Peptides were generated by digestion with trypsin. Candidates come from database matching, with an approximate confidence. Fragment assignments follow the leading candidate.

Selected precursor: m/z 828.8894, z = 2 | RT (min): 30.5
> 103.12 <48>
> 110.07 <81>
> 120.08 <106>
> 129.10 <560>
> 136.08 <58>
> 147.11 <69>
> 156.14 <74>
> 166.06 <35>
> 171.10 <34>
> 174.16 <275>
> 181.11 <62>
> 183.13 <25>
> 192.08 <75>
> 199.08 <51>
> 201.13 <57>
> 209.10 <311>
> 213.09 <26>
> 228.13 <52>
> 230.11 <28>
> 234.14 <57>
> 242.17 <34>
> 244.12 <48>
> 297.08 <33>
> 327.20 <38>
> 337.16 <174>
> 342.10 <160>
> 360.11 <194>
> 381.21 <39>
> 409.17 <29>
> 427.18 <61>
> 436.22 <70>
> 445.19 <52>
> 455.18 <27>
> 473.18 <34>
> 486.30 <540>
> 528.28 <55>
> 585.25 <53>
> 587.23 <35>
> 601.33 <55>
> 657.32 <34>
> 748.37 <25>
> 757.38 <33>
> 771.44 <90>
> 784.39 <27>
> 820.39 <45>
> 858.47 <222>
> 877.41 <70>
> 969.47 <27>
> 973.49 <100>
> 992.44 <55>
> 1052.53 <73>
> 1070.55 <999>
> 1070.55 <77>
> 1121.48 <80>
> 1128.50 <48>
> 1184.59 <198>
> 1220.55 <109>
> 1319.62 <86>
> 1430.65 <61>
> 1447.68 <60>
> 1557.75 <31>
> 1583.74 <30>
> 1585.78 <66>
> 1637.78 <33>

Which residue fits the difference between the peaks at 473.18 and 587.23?
Between the peaks lies a gap of 114.05, matching asparagine (N), for which the residue mass is 114.04.

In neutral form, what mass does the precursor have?
Computed: 1655.764 Da. Method: (m/z − 1.00728) × 2.

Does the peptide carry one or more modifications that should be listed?
The answer is no.

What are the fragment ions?
213.09 is internal PD | 342.10 is b(3)-H2O | 360.11 is b(3) | 445.19 is a(4) | 455.18 is b(4)-H2O | 473.18 is b(4) | 486.30 is y(4) | 585.25 is internal PDSGLD | 587.23 is b(5) | 601.33 is y(5) | 771.44 is y(7) | 858.47 is y(8) | 973.49 is y(9) | 1052.53 is y(10)-H2O | 1070.55 is y(10) | 1184.59 is y(11)

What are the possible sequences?
  EDDLNPDSGLDPTIR (0.99)
Apparently also in the isolation window: AHQVVEDGYEFFSK (2+), giving 209.10 is b(2) | 234.14 is y(2) | 337.16 is b(3) | 381.21 is y(3) | 528.28 is y(4) | 657.32 is y(5) | 820.39 is y(6) | 877.41 is y(7) | 992.44 is y(8) | 1121.48 is y(9) | 1128.50 is b(10) | 1220.55 is y(10) | 1319.62 is y(11) | 1447.68 is y(12)